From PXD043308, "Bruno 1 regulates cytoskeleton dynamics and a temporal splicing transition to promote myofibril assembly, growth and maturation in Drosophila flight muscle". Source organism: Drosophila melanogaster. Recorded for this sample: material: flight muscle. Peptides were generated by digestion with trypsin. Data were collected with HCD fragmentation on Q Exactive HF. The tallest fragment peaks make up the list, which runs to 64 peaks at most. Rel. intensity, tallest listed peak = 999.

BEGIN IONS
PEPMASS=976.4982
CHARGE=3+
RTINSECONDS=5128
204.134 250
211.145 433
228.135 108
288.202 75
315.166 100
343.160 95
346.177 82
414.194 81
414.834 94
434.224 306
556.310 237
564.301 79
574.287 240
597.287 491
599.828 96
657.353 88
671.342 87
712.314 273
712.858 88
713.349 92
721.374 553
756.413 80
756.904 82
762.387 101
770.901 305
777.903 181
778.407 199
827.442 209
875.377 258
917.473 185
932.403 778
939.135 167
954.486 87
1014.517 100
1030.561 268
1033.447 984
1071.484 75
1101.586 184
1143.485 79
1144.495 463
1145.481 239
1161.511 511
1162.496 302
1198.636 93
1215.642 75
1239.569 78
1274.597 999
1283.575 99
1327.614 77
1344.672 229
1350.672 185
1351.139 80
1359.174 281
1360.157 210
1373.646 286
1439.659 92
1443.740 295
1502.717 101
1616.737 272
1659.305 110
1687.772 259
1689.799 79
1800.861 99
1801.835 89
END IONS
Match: LPPTFLDASK(+57.02)IANEVLQTGYDYTEGK
Confidence in the match: 0.65
Precursor neutral mass: 2926.473 Da
Peak identities: 204.134 -> y2, 211.145 -> b2, 315.166 -> y3-H2O, 343.160 -> int. NEV, 346.177 -> int. PTF, 434.224 -> y4, 556.310 -> b5, 564.301 -> b10++, 574.287 -> int. PTFLD, 597.287 -> y5, 671.342 -> int. PPTFLD, 712.314 -> y6, 777.903 -> b14++, 778.407 -> b14++ M+1, 827.442 -> b15++, 875.377 -> y7, 932.403 -> y8, 1033.447 -> y9, 1143.485 -> y10-H2O, 1144.495 -> y10-NH3, 1161.511 -> y10, 1274.597 -> y11, 1350.672 -> y24-NH3++, 1359.174 -> y24++, 1373.646 -> y12, 1502.717 -> y13, 1616.737 -> y14, 1687.772 -> y15, 1800.861 -> y16